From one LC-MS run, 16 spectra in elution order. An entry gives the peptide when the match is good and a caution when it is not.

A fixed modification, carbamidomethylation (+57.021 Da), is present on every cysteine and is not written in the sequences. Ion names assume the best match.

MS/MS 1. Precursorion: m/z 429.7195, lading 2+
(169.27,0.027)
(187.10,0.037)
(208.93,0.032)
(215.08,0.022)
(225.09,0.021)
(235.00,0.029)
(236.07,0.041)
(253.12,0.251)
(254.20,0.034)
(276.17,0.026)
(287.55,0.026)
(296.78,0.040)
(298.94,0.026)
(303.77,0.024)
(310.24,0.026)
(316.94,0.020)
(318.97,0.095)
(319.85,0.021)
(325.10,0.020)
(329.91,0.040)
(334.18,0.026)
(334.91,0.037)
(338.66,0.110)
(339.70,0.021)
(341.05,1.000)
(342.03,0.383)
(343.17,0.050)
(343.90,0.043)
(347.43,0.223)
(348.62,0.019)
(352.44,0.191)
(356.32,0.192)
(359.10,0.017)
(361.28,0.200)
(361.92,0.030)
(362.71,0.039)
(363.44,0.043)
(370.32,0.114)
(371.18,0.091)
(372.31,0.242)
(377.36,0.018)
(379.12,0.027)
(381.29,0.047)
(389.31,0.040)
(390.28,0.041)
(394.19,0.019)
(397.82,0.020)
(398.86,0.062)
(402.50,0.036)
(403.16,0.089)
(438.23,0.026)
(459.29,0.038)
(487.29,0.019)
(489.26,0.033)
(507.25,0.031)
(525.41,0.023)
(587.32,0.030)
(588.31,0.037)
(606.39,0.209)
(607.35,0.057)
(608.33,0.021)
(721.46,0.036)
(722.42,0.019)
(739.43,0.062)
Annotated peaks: 334.18 = y3 +TLT, 606.39 = y6 +GKS, 372.31 = y7(2+) +H, 253.12 = b2 +DH, 310.24 = b3 +G, 438.23 = b4 +K, 525.41 = b5 +S, 739.43 = b7 +TL, 370.32 = b7(2+), 403.16 = y4-H2O, 588.31 = y6-H2O, 507.25 = b5-H2O, 721.46 = b7-H2O, 225.09 = a2, 607.35 = y6 M+1
Ranked matches: {"DHGKSTLT": 0.98}
Mods: none | Monoisotopic mass: 857.4243 Da | Intensity explained: 25% | Backbone bonds with an ion: 6 of 7 | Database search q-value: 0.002 | Organism: Schizosaccharomyces pombe

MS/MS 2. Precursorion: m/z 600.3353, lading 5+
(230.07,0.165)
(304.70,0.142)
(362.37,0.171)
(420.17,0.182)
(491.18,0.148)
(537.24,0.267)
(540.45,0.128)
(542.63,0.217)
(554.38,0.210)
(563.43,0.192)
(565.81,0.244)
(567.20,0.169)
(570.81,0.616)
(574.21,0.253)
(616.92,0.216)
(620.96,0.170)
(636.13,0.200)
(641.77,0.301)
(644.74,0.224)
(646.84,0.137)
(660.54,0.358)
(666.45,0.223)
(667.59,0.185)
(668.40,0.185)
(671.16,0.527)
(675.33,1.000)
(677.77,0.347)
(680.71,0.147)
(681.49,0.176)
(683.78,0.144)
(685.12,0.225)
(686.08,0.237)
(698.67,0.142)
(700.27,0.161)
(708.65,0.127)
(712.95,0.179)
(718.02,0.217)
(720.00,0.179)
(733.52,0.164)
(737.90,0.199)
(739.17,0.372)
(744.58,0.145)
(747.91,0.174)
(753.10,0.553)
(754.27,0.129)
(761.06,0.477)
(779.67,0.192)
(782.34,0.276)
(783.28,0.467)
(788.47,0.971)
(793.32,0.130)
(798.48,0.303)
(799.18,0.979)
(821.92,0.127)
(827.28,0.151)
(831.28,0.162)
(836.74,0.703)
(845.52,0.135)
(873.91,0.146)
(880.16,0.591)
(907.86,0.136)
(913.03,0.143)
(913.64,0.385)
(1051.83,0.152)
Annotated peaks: 362.37 = y3 +TKN, 491.18 = y4 +E, 753.10 = y13(2+), 845.52 = y15(2+) +GK, 677.77 = y18(3+) +VIQ, 788.47 = y21(3+) +FGK, 537.24 = b5, 783.28 = b7 +VF, 683.78 = b13(2+), 747.91 = b14(2+) +K, 761.06 = b21(3+), 799.18 = b22(3+) +N, 420.17 = b4-H2O, 836.74 = b23(3+) or y15-H2O(2+)
Ranked matches: {"DGKHVVFGKVIQGKSTVRTIENLETKN": 0.98}
Mods: none | Monoisotopic mass: 2996.6407 Da | Intensity explained: 33% | Backbone bonds with an ion: 11 of 26 | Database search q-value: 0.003 | Organism: Schizosaccharomyces pombe

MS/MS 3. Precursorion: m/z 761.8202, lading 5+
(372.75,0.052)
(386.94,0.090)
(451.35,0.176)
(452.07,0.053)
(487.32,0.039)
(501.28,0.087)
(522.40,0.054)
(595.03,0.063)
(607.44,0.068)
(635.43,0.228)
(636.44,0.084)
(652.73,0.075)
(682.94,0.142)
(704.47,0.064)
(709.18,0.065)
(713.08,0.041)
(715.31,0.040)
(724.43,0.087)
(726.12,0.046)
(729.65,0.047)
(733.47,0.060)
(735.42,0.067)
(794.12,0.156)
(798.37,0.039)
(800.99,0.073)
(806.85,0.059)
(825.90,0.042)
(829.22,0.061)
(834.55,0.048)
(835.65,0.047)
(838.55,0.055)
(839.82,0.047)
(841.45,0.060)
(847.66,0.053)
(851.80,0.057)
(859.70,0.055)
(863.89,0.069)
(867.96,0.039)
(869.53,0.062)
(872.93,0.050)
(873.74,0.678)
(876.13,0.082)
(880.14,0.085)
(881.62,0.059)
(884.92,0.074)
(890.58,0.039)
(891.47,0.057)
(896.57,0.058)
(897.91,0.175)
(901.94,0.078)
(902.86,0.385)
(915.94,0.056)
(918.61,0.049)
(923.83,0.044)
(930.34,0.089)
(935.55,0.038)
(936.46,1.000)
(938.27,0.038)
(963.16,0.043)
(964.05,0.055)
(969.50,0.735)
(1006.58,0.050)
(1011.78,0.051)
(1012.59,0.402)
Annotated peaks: 522.40 = b4, 635.43 = b5 +I, 386.94 = b6(2+) +H, 451.35 = b7(2+) +E, 636.44 = b5 M+1
Ranked matches: {"DRHLIHEVTSPQAFEGLRTAGRKVRHPELALATV": 0.90}
Mods: none | Monoisotopic mass: 3804.0660 Da | Intensity explained: 9% | Backbone bonds with an ion: 4 of 33 | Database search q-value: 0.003 | Organism: Schizosaccharomyces pombe

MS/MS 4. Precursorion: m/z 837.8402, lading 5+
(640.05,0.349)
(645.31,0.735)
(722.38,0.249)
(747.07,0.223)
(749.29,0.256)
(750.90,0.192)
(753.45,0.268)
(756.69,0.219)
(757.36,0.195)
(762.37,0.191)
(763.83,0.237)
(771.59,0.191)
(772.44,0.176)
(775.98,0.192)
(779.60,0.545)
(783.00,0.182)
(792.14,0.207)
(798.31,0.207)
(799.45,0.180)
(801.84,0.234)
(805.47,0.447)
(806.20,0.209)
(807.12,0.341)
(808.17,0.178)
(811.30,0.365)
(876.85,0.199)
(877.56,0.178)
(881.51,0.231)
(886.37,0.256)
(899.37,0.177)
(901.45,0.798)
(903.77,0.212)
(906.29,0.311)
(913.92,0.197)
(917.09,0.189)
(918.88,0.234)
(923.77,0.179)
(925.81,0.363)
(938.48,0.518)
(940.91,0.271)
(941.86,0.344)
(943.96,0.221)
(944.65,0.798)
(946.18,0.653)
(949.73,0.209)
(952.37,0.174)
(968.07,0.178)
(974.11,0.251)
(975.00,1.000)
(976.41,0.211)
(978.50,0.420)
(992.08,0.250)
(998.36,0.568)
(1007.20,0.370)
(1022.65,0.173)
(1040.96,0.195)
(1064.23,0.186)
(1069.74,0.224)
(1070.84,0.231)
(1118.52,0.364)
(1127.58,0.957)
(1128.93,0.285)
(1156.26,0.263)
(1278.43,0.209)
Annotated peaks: 762.37 = y7, 978.50 = y9 +ES, 807.12 = y21(3+), 722.38 = b6, 906.29 = b8 +IA, 771.59 = b13(2+), 1069.74 = b18(2+)
Ranked matches: {"DCHTAHIACKFAELIEKIDRRSGKKIEESPKFVKSG": 0.90}
Mods: only the fixed ones | Monoisotopic mass: 4184.1623 Da | Intensity explained: 10% | Backbone bonds with an ion: 7 of 35 | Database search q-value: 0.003

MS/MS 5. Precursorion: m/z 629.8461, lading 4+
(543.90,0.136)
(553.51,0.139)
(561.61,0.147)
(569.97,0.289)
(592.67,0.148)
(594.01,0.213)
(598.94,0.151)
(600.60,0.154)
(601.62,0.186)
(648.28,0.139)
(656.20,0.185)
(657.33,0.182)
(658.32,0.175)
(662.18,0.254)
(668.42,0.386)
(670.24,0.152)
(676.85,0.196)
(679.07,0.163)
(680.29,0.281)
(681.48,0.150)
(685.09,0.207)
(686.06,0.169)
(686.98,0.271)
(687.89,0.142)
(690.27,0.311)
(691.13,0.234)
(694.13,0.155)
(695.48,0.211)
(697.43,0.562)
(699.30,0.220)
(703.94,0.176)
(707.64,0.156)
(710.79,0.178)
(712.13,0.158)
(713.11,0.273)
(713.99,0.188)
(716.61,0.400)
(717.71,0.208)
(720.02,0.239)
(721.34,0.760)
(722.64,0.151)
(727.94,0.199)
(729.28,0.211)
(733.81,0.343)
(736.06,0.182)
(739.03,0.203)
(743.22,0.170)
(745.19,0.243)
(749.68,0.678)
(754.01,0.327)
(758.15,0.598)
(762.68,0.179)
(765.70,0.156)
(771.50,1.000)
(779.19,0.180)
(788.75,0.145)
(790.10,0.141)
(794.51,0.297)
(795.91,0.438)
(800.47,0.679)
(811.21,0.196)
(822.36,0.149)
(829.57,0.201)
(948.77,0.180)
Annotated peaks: 680.29 = y6, 697.43 = b12(2+), 754.01 = b13(2+) +I, 811.21 = b14(2+) +N, 733.81 = b19(3+), 681.48 = y6 M+1
Ranked matches: {"DAKRRVCSLPPIINSEFSKISV": 0.95}
Mods: only the fixed ones | Monoisotopic mass: 2515.3581 Da | Intensity explained: 11% | Backbone bonds with an ion: 5 of 21 | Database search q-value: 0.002 | Organism: Schizosaccharomyces pombe

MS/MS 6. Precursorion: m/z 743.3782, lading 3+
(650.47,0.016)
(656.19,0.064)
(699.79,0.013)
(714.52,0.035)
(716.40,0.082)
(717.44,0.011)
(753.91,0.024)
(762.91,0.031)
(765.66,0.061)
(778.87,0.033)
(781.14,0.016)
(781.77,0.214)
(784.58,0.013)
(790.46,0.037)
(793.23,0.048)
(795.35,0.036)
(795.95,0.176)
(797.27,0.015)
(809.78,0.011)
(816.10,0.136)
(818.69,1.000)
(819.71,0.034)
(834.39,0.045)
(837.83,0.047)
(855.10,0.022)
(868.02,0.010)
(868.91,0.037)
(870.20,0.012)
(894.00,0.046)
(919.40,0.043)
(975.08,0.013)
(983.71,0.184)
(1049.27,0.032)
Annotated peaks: -
Ranked matches: not identified

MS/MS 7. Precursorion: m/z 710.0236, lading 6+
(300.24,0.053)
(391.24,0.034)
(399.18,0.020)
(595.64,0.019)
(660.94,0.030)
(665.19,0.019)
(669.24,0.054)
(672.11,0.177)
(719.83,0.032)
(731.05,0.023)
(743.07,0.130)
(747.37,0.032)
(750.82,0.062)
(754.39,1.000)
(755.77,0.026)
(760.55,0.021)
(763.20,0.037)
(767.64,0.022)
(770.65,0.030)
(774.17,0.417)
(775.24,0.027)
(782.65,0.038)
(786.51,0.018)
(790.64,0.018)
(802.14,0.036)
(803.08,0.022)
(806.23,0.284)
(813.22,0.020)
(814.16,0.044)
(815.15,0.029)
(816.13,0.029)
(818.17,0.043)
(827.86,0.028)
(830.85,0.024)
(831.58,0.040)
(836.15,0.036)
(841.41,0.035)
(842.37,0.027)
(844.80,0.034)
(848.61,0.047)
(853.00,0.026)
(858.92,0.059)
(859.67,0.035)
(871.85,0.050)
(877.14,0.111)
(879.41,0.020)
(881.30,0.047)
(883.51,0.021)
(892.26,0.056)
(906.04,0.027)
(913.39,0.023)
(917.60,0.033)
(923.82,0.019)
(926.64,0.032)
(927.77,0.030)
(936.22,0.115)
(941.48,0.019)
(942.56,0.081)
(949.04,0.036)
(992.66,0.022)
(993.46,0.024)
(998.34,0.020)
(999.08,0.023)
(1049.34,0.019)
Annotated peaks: 936.22 = y16(2+), 391.24 = b3 +DDC
Ranked matches: {"DDCVGPEVEKACKEAKGGEVILLENLRFHIEEEGSAKV": 0.90}
Mods: only the fixed ones | Monoisotopic mass: 4254.0937 Da | Intensity explained: 4% | Backbone bonds with an ion: 2 of 37 | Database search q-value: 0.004 | Organism: Schizosaccharomyces pombe

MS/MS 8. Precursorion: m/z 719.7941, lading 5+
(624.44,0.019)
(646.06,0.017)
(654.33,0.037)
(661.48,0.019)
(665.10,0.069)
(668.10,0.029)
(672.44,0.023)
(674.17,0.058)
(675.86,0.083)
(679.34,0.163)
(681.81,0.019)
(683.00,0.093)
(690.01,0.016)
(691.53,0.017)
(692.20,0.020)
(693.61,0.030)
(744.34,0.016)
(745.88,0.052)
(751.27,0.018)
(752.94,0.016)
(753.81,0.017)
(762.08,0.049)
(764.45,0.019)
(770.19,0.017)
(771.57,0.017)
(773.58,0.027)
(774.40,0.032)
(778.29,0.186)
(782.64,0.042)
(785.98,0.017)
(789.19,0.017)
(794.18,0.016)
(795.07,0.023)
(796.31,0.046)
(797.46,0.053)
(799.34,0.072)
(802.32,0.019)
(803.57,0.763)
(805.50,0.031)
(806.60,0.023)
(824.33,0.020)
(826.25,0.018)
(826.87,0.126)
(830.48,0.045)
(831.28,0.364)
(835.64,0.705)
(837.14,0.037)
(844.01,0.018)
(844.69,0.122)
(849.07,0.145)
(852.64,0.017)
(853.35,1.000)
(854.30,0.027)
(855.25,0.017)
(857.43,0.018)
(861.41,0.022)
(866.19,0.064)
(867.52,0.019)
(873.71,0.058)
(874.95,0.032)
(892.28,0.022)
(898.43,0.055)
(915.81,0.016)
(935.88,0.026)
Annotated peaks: 797.46 = y7
Ranked matches: {"DAAQTETWPKIAPLITKGKTLYFSHGFSVIFK": 0.55}

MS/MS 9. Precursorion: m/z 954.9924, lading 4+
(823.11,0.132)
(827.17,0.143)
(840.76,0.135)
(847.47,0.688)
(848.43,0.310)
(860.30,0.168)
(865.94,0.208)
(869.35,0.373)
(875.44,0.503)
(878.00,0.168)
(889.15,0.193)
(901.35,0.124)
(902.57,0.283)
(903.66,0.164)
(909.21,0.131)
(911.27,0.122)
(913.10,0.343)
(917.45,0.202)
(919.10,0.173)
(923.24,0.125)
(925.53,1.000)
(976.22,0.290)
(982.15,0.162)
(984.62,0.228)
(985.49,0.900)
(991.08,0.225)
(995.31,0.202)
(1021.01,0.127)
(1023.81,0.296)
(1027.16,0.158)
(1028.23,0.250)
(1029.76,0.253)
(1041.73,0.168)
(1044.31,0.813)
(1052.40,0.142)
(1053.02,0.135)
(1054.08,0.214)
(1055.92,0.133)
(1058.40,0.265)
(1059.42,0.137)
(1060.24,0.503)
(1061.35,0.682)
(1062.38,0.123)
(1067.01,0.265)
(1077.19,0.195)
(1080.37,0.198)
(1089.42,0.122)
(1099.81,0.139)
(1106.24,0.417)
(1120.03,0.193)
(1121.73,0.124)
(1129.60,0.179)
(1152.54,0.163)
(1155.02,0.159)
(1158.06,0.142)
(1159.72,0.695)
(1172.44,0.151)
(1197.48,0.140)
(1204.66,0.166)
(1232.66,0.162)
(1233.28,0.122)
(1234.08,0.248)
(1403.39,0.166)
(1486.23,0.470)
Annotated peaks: 847.47 = y8, 1029.76 = y19(2+), 1044.31 = y30(3+), 1106.24 = y31(3+) +W, 1204.66 = b21(2+), 875.44 = b24(3+) +ASG, 913.10 = b25(3+) +L, 1486.23 = b27(2+) +SF, 848.43 = y8 M+1
Ranked matches: {"DLICWGAIGARTTESQLHRELASGLSFPIGFKNAT": 0.90}
Mods: only the fixed ones | Monoisotopic mass: 3815.9417 Da | Intensity explained: 24% | Backbone bonds with an ion: 7 of 34 | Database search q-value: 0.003 | Organism: Schizosaccharomyces pombe

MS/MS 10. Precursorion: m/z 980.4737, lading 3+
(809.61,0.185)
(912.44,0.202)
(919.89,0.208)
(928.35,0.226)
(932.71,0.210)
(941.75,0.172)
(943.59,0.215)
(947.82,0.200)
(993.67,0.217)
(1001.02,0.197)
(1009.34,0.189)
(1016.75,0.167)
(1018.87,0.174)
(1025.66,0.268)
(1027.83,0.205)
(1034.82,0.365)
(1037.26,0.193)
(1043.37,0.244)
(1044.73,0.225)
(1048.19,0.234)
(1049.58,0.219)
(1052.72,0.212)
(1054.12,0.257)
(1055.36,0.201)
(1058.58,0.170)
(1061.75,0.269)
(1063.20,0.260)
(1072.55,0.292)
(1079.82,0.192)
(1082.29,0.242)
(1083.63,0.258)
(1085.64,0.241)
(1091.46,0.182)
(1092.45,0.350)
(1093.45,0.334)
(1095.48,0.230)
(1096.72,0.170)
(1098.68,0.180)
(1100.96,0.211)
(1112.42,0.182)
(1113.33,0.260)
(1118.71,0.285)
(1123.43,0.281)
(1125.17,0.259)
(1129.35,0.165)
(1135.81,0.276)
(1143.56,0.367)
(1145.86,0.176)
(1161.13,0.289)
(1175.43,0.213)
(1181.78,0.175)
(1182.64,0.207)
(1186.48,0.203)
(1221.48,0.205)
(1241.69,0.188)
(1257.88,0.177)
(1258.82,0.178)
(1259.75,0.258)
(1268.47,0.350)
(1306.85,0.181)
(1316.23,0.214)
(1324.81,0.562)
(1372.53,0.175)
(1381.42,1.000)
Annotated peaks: -
Ranked matches: no reliable match

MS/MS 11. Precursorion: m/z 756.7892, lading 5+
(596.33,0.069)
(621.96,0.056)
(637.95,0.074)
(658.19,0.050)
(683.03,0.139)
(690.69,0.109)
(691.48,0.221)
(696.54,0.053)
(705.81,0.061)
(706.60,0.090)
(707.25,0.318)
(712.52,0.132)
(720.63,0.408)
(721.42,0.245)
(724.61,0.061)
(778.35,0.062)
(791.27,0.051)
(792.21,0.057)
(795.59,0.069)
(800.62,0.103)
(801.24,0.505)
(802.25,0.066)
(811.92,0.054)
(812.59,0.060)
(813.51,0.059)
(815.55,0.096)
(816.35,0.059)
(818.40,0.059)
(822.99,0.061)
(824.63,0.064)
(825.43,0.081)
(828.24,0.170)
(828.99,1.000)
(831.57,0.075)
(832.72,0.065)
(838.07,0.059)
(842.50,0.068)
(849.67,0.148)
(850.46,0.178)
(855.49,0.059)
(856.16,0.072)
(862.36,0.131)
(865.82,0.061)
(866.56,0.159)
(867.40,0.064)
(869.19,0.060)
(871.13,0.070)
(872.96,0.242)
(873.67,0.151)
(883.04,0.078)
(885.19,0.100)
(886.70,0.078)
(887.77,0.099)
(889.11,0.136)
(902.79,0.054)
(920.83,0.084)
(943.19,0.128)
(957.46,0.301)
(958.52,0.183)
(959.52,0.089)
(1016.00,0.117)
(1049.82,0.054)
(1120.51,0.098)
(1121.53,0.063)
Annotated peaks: 815.55 = y14(2+), 720.63 = y18(3+), 887.77 = y22(3+), 842.50 = b8, 957.46 = b9 +D, 1120.51 = b10 +Y, 825.43 = b8-NH3, 801.24 = y6 or y20(3+), 958.52 = b9 M+1, 1121.53 = b10 M+1
Ranked matches: {"DLAGRDLTDYLM(+15.99)KILMERGYTFSTTAEREIVR": 0.45, "DLAGRDLTDYLMKILM(+15.99)ERGYTFSTTAEREIVR": 0.40}
Organism: Schizosaccharomyces pombe

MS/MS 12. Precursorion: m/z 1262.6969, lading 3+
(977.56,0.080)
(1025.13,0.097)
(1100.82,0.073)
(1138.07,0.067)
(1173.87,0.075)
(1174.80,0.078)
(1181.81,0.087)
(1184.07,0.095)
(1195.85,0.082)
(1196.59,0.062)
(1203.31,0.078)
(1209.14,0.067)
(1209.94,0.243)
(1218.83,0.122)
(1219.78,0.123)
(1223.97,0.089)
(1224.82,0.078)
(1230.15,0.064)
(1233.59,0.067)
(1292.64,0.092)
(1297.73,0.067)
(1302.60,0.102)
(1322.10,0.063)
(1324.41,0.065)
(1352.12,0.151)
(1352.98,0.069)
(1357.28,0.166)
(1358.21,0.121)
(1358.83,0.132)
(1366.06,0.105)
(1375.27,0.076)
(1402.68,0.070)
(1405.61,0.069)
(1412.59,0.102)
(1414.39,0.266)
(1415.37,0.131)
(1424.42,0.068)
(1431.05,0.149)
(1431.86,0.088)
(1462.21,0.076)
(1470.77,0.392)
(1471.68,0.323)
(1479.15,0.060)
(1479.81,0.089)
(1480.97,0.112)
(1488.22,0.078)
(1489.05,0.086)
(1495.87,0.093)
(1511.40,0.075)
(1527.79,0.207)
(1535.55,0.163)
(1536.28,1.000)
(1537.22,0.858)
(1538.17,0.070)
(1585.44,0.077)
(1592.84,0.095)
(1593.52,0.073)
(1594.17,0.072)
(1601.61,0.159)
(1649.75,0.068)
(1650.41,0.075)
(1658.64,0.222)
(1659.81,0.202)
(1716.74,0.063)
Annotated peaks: 1230.15 = y21(2+), 1302.60 = y23(2+) +SG, 1358.83 = y24(2+) +L, 1536.28 = y28(2+), 1601.61 = y29(2+) +M, 1292.64 = b24(2+), 1658.64 = y30(2+) or b30(2+)
Ranked matches: {"DELINMPIGSLSGGWKMKLALTRAMFKNPDILLL": 0.70}

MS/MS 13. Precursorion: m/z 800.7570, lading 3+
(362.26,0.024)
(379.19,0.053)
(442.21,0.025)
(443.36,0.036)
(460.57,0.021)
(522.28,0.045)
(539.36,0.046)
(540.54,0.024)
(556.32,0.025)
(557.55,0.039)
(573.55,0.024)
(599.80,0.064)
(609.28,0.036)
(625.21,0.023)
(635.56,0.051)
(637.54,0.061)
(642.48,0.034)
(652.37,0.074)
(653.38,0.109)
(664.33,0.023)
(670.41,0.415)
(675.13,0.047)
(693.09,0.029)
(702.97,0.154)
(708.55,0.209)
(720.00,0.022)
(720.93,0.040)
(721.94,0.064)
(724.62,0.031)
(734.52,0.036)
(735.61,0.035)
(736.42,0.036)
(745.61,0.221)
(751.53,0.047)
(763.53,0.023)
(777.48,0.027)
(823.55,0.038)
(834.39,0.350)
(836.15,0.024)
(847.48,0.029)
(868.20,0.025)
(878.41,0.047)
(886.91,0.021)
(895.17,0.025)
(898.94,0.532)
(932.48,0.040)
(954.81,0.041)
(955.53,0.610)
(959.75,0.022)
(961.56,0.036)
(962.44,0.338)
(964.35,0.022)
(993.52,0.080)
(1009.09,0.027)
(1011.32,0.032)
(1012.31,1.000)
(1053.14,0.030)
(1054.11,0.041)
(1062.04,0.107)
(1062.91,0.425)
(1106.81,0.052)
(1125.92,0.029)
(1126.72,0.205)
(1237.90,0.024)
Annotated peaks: 379.19 = y3 +TQM, 734.52 = y6 +ELL, 847.48 = y7 +I, 522.28 = b10(2+), 664.33 = b12(2+) +QR, 777.48 = b14(2+) +IL, 834.39 = b15(2+) +I, 898.94 = b16(2+) +E, 1062.04 = b19(2+) +LLT, 708.55 = b19(3+), 670.41 = y11-H2O(2+)
Ranked matches: {"DAQTGADREVQRILIELLTQM": 0.99}
Mods: none | Monoisotopic mass: 2399.2479 Da | Intensity explained: 28% | Backbone bonds with an ion: 7 of 20 | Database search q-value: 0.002 | Organism: Schizosaccharomyces pombe

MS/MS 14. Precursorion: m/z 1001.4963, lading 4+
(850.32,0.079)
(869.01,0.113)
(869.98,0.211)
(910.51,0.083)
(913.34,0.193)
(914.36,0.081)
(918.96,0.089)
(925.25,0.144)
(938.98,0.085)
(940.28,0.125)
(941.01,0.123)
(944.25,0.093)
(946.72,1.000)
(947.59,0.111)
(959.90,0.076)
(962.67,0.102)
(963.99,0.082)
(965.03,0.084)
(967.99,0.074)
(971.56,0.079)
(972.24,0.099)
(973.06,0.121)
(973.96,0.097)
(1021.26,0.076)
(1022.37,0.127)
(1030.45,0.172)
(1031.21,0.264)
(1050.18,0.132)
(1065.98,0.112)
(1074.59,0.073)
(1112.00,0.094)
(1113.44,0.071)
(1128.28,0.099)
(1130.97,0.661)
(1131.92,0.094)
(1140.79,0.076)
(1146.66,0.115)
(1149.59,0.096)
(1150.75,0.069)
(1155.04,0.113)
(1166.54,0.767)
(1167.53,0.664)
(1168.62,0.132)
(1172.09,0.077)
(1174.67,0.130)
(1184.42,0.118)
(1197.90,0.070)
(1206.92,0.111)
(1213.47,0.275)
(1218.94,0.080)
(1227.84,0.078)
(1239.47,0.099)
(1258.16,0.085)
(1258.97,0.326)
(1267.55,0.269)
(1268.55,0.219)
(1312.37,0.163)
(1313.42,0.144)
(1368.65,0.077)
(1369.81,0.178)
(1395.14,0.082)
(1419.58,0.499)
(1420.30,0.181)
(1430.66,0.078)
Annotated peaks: 940.28 = y9, 1166.54 = y11 +PE, 1267.55 = y12 +T, 1030.45 = b18(2+), 1130.97 = b20(2+) +SL, 1312.37 = b23(2+) +SEM(+15.99), 1368.65 = b24(2+) +I, 1419.58 = b25(2+) +T, 946.72 = b25(3+), 1167.53 = y11 M+1, 1268.55 = y12 M+1
Ranked matches: {"DDTKGIPEFWLTAMKNVLSLSEM(+15.99)ITPEDEGALSHLV": 0.80, "DDTKGIPEFWLTAM(+15.99)KNVLSLSEMITPEDEGALSHLV": 0.10}
Organism: Schizosaccharomyces pombe

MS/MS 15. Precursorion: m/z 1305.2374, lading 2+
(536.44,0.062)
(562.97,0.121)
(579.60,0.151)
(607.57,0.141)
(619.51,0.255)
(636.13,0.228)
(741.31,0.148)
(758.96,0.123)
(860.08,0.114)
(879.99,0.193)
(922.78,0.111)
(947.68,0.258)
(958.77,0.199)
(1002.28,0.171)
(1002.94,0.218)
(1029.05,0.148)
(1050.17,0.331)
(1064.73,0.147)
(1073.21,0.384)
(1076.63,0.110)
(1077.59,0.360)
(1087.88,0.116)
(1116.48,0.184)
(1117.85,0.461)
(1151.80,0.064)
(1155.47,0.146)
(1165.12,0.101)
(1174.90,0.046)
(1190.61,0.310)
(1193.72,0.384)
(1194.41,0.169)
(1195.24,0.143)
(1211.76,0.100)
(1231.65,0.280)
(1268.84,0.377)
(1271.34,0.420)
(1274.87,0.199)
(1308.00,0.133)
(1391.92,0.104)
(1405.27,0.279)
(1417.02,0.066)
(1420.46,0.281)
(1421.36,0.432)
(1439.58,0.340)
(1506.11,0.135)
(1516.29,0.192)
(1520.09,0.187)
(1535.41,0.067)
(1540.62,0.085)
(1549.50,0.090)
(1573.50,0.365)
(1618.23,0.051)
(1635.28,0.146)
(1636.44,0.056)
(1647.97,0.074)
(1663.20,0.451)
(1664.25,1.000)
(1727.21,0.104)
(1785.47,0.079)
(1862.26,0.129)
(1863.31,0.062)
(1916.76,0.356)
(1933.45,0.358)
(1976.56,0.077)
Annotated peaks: 536.44 = y5, 607.57 = y6 +A, 947.68 = y10, 1076.63 = y11 +E, 1190.61 = y12 +N, 1417.02 = y14 +II, 1193.72 = b12, 1663.20 = b16, 1002.28 = b20(2+), 1174.90 = y23-H2O(2+), 1391.92 = a14
Ranked matches: {"DAGLIAGLNVLRIINEPTAAAIAYGL": 0.90}
Mods: none | Monoisotopic mass: 2608.4588 Da | Intensity explained: 16% | Backbone bonds with an ion: 6 of 25 | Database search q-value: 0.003

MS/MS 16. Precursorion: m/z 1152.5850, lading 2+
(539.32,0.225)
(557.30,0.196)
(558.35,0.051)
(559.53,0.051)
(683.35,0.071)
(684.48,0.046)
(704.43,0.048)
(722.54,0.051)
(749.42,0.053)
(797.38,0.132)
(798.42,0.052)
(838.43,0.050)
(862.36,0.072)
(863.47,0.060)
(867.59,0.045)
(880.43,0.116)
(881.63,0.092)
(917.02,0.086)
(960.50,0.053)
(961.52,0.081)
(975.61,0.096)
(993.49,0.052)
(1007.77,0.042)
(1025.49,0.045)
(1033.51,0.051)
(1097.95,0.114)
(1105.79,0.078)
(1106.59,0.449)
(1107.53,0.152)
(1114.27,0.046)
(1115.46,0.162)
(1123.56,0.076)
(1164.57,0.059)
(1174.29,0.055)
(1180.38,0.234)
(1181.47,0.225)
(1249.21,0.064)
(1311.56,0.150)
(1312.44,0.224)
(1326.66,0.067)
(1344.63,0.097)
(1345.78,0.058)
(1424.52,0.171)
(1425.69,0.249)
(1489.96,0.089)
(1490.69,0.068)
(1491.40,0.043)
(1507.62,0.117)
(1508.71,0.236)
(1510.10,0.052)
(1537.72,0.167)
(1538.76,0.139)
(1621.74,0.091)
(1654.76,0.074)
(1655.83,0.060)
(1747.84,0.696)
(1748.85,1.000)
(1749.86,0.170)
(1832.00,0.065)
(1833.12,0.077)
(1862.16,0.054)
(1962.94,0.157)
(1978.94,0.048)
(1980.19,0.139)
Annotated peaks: 683.35 = y6, 797.38 = y7 +N, 960.50 = y8 +Y, 1123.56 = y9 +Y, 1180.38 = y10 +G, 1311.56 = y11 +M, 1424.52 = y12 +L, 1537.72 = y13 +I, 1747.84 = y15 +PI, 557.30 = b6, 880.43 = b9 +PII, 993.49 = b10 +L, 1344.63 = b13 +MGY, 1507.62 = b14 +Y, 1621.74 = b15 +N, 1832.00 = b17 +PI, 1978.94 = b18 +F, 539.32 = b6-H2O, 749.42 = b8-H2O, 862.36 = b9-H2O, 975.61 = b10-H2O, 1106.59 = b11-H2O, 1164.57 = b12-NH3, 1326.66 = b13-H2O, 1490.69 = b14-NH3, 558.35 = b6 M+1, 798.42 = y7 M+1, 1107.53 = b11-H2O M+1, 1345.78 = b13 M+1, 1538.76 = y13 M+1, 1833.12 = b17 M+1
Ranked matches: {"DAGVTIPIILMGYYNPIFSYG": 0.99}
Mods: none | Monoisotopic mass: 2303.1548 Da | Intensity explained: 51% | Backbone bonds with an ion: 11 of 20 | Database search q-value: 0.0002 | Organism: Schizosaccharomyces pombe

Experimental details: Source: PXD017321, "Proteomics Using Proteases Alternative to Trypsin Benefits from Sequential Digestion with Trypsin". The sample material stems from Schizosaccharomyces pombe OY26. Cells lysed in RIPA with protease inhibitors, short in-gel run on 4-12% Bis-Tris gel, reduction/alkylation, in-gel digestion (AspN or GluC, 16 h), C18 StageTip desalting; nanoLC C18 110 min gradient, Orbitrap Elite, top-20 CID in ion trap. Sample conditions: strain: oy26; material: whole cell lysate; extract: in-gel digest with AspN. Proteins were cut into peptides with Asp-N. Instrument and fragmentation method: LTQ Orbitrap Elite, CID. Fragment tolerance: 0.5 m/z.